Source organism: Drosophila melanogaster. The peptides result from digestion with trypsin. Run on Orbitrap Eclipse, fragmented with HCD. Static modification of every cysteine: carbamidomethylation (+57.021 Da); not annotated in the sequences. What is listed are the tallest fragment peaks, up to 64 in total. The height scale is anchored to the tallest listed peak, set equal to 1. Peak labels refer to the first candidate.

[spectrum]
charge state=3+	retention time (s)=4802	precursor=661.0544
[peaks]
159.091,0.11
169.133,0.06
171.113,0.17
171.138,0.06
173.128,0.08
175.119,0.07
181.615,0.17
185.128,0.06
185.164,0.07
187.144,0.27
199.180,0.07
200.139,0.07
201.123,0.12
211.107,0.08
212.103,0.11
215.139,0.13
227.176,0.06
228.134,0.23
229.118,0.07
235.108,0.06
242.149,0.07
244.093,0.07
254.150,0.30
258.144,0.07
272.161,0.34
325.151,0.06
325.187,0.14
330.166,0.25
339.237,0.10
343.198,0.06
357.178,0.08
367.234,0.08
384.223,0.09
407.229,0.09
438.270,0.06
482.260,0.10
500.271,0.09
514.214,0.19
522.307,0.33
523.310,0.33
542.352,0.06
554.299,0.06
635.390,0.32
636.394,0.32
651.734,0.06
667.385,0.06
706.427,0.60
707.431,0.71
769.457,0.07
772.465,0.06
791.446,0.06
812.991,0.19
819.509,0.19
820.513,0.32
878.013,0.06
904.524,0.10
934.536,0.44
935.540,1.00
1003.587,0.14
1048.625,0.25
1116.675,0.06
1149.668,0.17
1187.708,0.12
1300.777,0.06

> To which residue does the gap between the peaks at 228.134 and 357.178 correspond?
For a gap of 129.044, the match is glutamate (E), with residue mass 129.043.

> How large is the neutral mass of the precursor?
Taking the proton mass 1.00728 off the m/z and then multiplying by 3 gives 1980.141 Da.

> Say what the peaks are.
y(3) +PYK = 407.229, y(6) +ERV = 791.446, y(7) +L = 904.524, y(8) +V = 1003.587, y(9) +L = 1116.675, y(10) +A = 1187.708, y(11) +I = 1300.777, y(12)++ +L = 707.431, y(14)++ +PN = 812.991, y(16)++ +NE = 934.536, b(2) +LN = 228.134, b(3) +E = 357.178, b(2)-NH3 = 211.107, a(2) = 200.139, int(PNL) = 325.187, int(PNLI) = 438.270

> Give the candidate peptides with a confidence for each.
#1 LNEPNLIALVLERVPYK, 0.99

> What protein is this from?
LD10780p (Dmel\CG12325, Q5U0X8), residues 792 to 808.